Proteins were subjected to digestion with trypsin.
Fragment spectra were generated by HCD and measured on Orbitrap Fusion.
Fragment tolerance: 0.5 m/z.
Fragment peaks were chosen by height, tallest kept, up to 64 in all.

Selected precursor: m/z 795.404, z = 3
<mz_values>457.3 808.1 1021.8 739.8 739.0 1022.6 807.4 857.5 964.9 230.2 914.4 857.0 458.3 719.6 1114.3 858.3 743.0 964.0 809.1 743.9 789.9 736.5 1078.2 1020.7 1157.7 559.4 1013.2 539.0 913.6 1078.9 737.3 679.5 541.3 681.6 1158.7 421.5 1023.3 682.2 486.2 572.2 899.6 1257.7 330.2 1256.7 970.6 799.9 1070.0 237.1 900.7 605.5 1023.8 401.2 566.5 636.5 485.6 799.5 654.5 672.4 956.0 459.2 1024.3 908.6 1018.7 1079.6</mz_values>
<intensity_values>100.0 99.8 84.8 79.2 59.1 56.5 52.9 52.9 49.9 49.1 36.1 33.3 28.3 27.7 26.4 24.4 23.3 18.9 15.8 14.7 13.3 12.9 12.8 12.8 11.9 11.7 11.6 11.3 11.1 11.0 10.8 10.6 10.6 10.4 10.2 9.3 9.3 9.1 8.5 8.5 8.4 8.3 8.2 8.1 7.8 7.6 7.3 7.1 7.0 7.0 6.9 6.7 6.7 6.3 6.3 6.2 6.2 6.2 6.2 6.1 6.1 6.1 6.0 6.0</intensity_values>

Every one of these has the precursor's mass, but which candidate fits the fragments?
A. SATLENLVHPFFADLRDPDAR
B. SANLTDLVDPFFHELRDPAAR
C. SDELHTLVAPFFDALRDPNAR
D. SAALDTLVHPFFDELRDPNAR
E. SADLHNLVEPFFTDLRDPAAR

D fits best. Matched b and y ions per candidate: 5 for A, 2 for B, 10 for C, 18 for D and 6 for E.

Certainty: firm, 99%
Fragment ions: y4 (457.3); y17^2 (1021.8); y12^2 (739.0); y13^2 (807.4); b17^2 (964.9); b3 (230.2); y14^2 (857.0); y19^3 (743.0); y16^2 (964.0); y18^2 (1078.2); b6 (559.4); b18^2 (1013.2); y13^3 (539.0); y15^2 (913.6); b6-H2O (541.3); y17^3 or y11-H2O^2 (681.6); y7^2 (421.5); y5 (572.2); y8 (970.6); b19^2 (1070.0); b7-H2O (654.5); b7 (672.4); b9 (908.6)